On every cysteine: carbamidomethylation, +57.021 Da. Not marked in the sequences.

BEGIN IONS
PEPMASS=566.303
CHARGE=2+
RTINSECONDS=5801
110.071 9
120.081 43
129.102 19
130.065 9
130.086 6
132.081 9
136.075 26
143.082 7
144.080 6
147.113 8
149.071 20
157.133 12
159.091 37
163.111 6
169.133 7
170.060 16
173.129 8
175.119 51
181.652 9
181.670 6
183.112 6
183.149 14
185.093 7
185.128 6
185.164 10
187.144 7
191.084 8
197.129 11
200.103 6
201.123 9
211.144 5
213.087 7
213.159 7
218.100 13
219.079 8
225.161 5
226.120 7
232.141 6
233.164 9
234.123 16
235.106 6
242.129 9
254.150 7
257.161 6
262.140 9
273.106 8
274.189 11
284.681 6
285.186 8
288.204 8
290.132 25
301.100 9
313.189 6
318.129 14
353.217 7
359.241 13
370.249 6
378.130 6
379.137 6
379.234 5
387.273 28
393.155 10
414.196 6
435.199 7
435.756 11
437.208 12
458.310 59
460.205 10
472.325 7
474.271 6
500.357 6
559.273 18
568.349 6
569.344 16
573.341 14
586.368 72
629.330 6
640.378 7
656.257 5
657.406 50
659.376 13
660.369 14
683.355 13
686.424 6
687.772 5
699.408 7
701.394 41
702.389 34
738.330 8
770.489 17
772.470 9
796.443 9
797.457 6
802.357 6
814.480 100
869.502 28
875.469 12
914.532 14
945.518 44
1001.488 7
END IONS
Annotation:
* 814.480 = y7
* 586.368 = y5
* 175.119 = y1
* 945.518 = y8
* 701.394 = y6
* 159.091 = immonium W
* 290.132 = a2
* 569.344 = y5-NH3
* 318.129 = b2
* 359.241 = y3
* 288.204 = y2
* 472.325 = y4
* 797.457 = y7-NH3
Likeliest peptide: WMIDNIAIR
ID confidence: 99%
PTMs: none | Calculated mass: 1130.5906 Da | Bond coverage: 8 of 8 | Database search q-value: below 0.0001

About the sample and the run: The biological source of the sample is Mycobacterium tuberculosis H37Rv. The digest was prepared with trypsin. Mass spectrometer: Orbitrap Eclipse.